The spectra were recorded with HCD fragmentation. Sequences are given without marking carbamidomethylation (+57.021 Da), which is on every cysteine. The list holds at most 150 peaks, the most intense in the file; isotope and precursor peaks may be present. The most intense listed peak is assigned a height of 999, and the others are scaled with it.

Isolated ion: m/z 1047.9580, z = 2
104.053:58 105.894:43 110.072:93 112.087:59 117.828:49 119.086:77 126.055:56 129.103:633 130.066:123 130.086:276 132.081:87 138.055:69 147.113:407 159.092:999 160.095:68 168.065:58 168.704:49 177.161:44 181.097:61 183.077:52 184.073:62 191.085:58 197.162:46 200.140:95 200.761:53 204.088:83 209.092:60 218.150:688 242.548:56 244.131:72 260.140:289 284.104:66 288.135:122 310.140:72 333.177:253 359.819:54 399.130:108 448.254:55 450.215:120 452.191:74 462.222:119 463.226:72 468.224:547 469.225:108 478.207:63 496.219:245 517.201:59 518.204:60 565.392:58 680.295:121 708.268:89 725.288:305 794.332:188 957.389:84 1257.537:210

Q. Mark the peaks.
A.
147.11: y1
218.15: y2
333.18: y3
462.22: y4
680.30: y6
794.33: y7
957.39: y8
1257.54: y11
209.09: b2
310.14: b3
496.22: b4
725.29: b6
129.10: y1-H2O
130.09: y1-NH3
200.14: y2-H2O
191.09: b2-H2O
478.21: b4-H2O
708.27: b6-NH3
181.10: a2
468.22: a4
244.13: internal DK
260.14: internal TW-CO
288.14: internal TW
517.20: internal TWND
104.05: immonium M
159.09: immonium W
160.10: immonium W iso1
463.23: y4 iso1
469.23: a4 iso1

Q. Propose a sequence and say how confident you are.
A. (-17.03)-QPTWNDLGDKYNSMEDAK (99%)

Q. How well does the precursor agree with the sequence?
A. The m/z should be 1047.9573 in theory, so the error is +0.7 ppm.

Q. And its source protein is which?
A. Thioredoxin domain-containing protein 5 (TXNDC5, Q8NBS9), residues 96 to 113.